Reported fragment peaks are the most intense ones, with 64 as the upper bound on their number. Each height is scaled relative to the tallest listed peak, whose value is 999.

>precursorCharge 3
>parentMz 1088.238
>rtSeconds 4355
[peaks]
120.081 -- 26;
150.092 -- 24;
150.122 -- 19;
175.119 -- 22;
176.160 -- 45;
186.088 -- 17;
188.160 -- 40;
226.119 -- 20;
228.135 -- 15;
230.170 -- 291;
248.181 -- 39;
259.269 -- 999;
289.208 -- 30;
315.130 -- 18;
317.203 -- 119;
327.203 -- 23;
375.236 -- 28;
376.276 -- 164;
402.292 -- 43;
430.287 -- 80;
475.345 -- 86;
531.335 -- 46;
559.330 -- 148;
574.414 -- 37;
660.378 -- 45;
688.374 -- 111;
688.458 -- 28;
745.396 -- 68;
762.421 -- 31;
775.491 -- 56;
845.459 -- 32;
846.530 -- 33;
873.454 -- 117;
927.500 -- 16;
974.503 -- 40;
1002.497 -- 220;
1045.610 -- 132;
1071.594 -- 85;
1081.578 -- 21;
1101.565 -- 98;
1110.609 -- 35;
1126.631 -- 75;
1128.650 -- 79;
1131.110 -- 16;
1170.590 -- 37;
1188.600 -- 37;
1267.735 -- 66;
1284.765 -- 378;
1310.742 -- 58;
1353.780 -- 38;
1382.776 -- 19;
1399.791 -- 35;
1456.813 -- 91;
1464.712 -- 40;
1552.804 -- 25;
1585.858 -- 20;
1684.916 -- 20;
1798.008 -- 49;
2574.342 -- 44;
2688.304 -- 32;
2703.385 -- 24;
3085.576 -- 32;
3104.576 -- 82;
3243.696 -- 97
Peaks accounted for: y1 +K[TMT6plex] = 376.28; y2 +V = 475.35; y3 +V = 574.41; y4 +N = 688.46; y5 +S = 775.49; y6 +A = 846.53; y10 = 1284.77; y11 +N[Deamidated] = 1399.79; y12 +G = 1456.81; y13 +E = 1585.86; y14 +V = 1684.92; y15 +I = 1798.01; y22 = 2574.34; y23 +E = 2703.39; b1 +[TMT6plex]-S = 317.20; b2 +L = 430.29; b3 +E = 559.33; b4 +E = 688.37; b5 +G = 745.40; b6 +Q = 873.45; b7 +E = 1002.50; b8 +V = 1101.57; b9 +S = 1188.60; b11 +FE = 1464.71; b23 = 2688.30; y10-NH3 = 1267.74; b9-H2O = 1170.59; a1 = 289.21; a2 = 402.29; a3 = 531.34; a4 = 660.38; a6 = 845.46; a7 = 974.50; int GQ = 186.09; int PQ = 226.12; int EGQ = 315.13; immonium F = 120.08; tag ion = 230.17
Peptide: [TMT6plex]-SLEEGQEVSFEIVEGN[Deamidated]RGPQASNVVK[TMT6plex] at M+1
Estimated probability: 0.90
Mods: a TMT 6/10/11-plex tag on the N-terminus, deamidation on N16 and a TMT 6/10/11-plex tag on K26
Cleavages seen: 21 of 25
Residues the ladder does not order: F10-E11, R17-Q20

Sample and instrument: The analysed material came from Bacillus subtilis PY79. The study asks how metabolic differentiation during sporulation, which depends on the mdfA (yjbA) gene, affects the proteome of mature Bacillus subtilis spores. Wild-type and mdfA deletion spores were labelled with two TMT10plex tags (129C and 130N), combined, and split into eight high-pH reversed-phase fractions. Recorded for this sample: strain: PY79; material: mature spores; extract: high pH reversed-phase peptide fraction; fraction: 2. Digestion was done with trypsin. Analysis was carried out on Orbitrap Fusion.